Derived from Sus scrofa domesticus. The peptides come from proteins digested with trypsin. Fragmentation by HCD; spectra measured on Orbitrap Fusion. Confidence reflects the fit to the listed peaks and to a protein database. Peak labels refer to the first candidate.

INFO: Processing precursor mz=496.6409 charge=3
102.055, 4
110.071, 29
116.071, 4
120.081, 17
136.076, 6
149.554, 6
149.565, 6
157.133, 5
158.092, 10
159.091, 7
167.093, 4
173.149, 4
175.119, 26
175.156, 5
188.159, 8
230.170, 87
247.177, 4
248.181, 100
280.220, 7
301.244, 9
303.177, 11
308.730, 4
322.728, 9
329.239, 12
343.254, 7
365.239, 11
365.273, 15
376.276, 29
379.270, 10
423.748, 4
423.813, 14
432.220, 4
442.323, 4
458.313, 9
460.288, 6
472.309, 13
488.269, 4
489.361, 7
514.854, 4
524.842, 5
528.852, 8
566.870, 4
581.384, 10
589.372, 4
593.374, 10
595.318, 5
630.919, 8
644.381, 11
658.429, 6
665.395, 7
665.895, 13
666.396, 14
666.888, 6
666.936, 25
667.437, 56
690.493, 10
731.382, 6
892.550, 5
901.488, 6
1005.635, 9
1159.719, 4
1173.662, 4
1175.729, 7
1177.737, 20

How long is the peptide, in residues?
Length: 9 residues.

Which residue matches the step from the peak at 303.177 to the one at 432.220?
The gap comes to 129.043. The residue that fits is glutamate (E), residue mass 129.043.

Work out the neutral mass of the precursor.
1486.901 Da; that is (m/z − 1.00728) times 3.

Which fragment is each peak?
y1 +R (175.12); y3 +AG (303.18); y4 +E (432.22); y6 +WL (731.38); y8 +GI (901.49); b2 2+ +[+229.1629]-K[+229.1629]G (322.73); b3 2+ +I (379.27); b4 2+ +W (472.31); b5 2+ +L (528.85); b6 2+ +E (593.37); y1-NH3 (158.09); E immonium (102.06); W immonium (159.09); cleaved tag (230.17)

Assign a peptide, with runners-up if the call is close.
[+229.1629]-K[+229.1629]GIWLEAGR
Confidence in the match: 99%

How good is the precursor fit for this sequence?
Referenced to the computed m/z of 496.6415, the error is -1.1 ppm.